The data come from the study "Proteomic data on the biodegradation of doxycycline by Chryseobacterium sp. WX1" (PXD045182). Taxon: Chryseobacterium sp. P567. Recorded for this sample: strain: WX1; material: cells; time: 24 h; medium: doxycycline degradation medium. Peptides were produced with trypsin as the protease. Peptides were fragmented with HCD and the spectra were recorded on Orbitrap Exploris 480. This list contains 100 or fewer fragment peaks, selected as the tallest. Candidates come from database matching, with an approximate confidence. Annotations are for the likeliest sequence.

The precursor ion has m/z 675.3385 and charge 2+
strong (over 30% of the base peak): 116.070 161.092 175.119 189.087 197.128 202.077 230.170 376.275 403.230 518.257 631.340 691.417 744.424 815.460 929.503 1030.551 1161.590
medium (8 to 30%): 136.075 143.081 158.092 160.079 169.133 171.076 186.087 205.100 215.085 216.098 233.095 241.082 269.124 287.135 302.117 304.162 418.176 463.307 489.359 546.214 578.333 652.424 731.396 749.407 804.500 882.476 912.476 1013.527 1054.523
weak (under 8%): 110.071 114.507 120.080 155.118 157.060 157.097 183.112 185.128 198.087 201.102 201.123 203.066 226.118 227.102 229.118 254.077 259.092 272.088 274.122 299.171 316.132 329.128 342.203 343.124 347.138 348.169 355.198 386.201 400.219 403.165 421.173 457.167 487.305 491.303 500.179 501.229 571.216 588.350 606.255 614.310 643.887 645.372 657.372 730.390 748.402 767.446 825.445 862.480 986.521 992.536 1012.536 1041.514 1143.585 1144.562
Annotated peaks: y1 +R at 175.119, y2 +E at 304.162, y3 +V at 403.230, y4 +D at 518.257, y5 +L at 631.340, y6 +L at 744.424, y7 +A at 815.460, y8 +N at 929.503, y9 +T at 1030.551, y10 +M at 1161.590, b2 +ST at 189.087, b4 +MT at 421.173, b6 +NA at 606.255, y1-NH3 at 158.092, y2-NH3 at 287.135, y3-NH3 at 386.201, y4-NH3 at 501.229, y5-NH3 at 614.310, y8-NH3 at 912.476, y9-H2O at 1012.536, y9-NH3 at 1013.527, y10-H2O at 1143.585, y10-NH3 at 1144.562, b2-H2O at 171.076, b3-H2O at 302.117, b4-H2O at 403.165, a2 at 161.092, internal-AL at 185.128, internal-NA at 186.087, internal-TN-H2O at 198.087, internal-LD-CO at 201.123, internal-TM-CO at 205.100, internal-TM-H2O at 215.085, internal-TN at 216.098, internal-LD at 229.118, internal-TM at 233.095, internal-NAL at 299.171, internal-MTN-H2O at 329.128, internal-LLD at 342.203, internal-MTN at 347.138, internal-TNAL at 400.219, internal-MTNA at 418.176
Suggested sequence: STMTNALLDVER (confident, 99%)
Modifications: none
Formula: C55H96N16O21S
Calculated mass: 1348.6657 Da
Mass error: -2.4 ppm
Intensity explained: 62%
Bond coverage: 10 of 11
Protein: GTPase Der (der, A0A3G5Z0D3)
Position in protein: 189-200
Neutral mass: 1348.662 Da
Residues whose order the peaks leave open: S1-T2